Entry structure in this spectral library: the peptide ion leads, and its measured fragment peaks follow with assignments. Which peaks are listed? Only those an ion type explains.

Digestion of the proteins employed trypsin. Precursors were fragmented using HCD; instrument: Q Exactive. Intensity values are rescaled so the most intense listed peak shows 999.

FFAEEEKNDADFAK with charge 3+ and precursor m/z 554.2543
120.081 999 F immonium
129.102 102 y1-H2O
130.086 44 y1-NH3
147.112 102 y1
173.091 44 int(AE-CO)
191.118 23 int(FA-CO)
200.139 16 y2-H2O
201.086 74 int(AE)
218.149 61 y2
219.110 40 int(FA)
241.081 17 int(EE-H2O)
259.092 24 int(EE)
267.148 393 a2
295.143 98 b2
330.129 27 int(AEE)
365.216 86 y3
454.726 17 y8²⁺
480.247 22 y4
510.244 26 y9-H2O²⁺
519.249 22 y9²⁺
551.281 31 y5
574.762 62 y10-H2O²⁺
583.766 46 y10²⁺
639.286 45 y11-H2O²⁺
648.287 82 y11²⁺
666.306 36 y6
674.807 19 y12-H2O²⁺
675.305 25 y12-H2O²⁺ M+1
683.806 478 y12²⁺
757.339 193 y13²⁺
762.341 14 y7-H2O
780.347 93 y7
908.443 48 y8
1037.478 43 y9
1166.529 27 y10
Reliability: 99%

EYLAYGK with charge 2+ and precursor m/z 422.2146
84.045 88 E-H2O immonium
84.081 87 K-NH3 immonium
86.097 999 L/I immonium
102.055 71 a1
129.102 189 y1-H2O
130.086 69 y1-NH3
136.075 169 Y immonium
147.112 207 y1
157.133 55 int(LA-CO)
185.127 44 int(LA)
186.123 57 y2-H2O
187.107 25 y2-NH3
204.133 317 y2
265.117 137 a2
275.100 32 b2-H2O
276.163 47 y5²⁺
293.113 25 b2
367.196 261 y3
388.185 125 b3-H2O
438.233 340 y4
551.316 175 y5
Reliability: 99%

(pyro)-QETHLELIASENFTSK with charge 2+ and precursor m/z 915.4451
129.102 218 y1-H2O
234.144 201 y2
254.148 394 int(IAS-H2O)
272.159 487 int(IAS)
335.191 187 y3
451.192 207 a4
479.186 621 b4
482.261 196 y4
564.274 199 a5
592.270 453 b5
721.310 635 b6
725.349 176 y6
812.373 288 y7
834.400 999 b7
883.410 748 y8
906.938 282 p-NH3²⁺
947.480 455 b8
996.489 843 y9
1018.514 255 b9
1109.581 349 y10
1238.617 456 y11
1351.715 283 y12
Reliability: 99%

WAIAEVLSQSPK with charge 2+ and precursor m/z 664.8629
101.071 58 Q immonium
102.055 70 E immonium
129.102 120 y1-H2O
130.086 49 y1-NH3
147.112 102 y1
157.133 150 int(AI-CO)
159.091 424 W immonium
173.091 49 int(AE-CO)
173.128 152 int(LS-CO)
183.112 51 int(LS-H2O)
185.128 140 int(AI)
201.085 40 int(AE)
201.122 473 int(LS)
229.117 175 int(EV)
230.128 385 a2
244.164 133 y2
258.123 999 b2
300.152 63 int(AEV)
314.169 59 y3-NH3
331.196 154 y3
371.206 214 b3
442.244 55 b4
459.258 50 y4
546.287 233 y5
571.286 42 b5
659.370 250 y6
758.437 269 y7
887.478 304 y8
958.515 570 y9
1071.600 420 y10
1142.637 145 y11
Reliability: 99%

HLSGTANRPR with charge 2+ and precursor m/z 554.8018
86.097 28 L/I immonium
110.071 646 H immonium
112.087 53 R-NH3 immonium
157.108 61 y1-H2O
175.118 77 y1
223.154 765 a2
251.149 999 b2
272.170 156 y2
338.181 51 b3
429.727 149 y8²⁺
486.269 129 y9²⁺
545.795 361 p-H2O²⁺
546.288 819 p-NH3²⁺
613.353 32 y5
754.389 37 y7-NH3
771.415 74 y7
837.430 71 b8
840.444 69 y8-H2O
841.422 327 y8-NH3
858.449 556 y8
954.504 68 y9-NH3
971.535 129 y9
Reliability: 99%

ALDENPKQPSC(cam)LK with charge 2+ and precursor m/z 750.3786
129.102 386 y1-H2O
147.112 384 y1
157.133 299 a2
185.127 190 b2
260.196 165 y2
300.154 242 b3
359.117 169 int(DEN)
429.197 300 b4
479.260 238 y8²⁺
490.227 234 y4-NH3
536.279 240 y9²⁺
591.796 100 y10-H2O²⁺
600.802 285 y10²⁺
604.308 993 y5
658.319 328 y11²⁺
715.336 272 y6-NH3
741.855 288 p-NH3²⁺
896.443 431 b8
957.512 999 y8
1054.536 396 y9-NH3
1315.625 100 y11
Reliability: 99%